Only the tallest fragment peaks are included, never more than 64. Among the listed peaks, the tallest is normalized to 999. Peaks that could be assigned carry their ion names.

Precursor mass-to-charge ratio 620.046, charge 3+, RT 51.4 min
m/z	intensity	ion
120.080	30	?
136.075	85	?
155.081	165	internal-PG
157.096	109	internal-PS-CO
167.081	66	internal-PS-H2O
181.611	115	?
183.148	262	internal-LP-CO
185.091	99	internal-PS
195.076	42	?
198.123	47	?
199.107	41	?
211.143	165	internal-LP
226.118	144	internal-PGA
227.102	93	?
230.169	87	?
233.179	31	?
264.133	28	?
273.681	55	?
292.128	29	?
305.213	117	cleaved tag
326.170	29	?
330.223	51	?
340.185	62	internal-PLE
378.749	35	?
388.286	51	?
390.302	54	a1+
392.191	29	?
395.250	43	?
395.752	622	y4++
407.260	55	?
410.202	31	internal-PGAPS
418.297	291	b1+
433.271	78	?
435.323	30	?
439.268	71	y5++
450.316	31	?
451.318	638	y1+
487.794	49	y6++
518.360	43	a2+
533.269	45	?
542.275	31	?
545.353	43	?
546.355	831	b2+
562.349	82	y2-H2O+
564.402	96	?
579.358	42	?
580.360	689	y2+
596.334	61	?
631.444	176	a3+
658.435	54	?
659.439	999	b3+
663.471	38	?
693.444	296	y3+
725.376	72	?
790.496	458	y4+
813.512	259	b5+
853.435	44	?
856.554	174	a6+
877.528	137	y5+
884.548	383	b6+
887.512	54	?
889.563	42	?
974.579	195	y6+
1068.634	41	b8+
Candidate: (tmtpro)-LQLPGAPSPLEK(tmtpro)
Match probability: 0.99
Chemical formula: C73[13C]14H146N16[15N]4O23
Calculated mass: 1857.1221 Da
Matched intensity: 82%
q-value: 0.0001
Protein: Proline-rich protein 14 (PRR14, Q9BWN1)
Protein's organism: Homo sapiens
Neutral mass: 1857.116 Da
Residues whose order the peaks leave open: P4-G5

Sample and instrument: The sample was sourced from Homo sapiens. Conditions of this sample: material: Merkel cell carcinoma cells. The protein sample was treated with trypsin for digestion. Spectra were recorded on Orbitrap Eclipse using HCD fragmentation.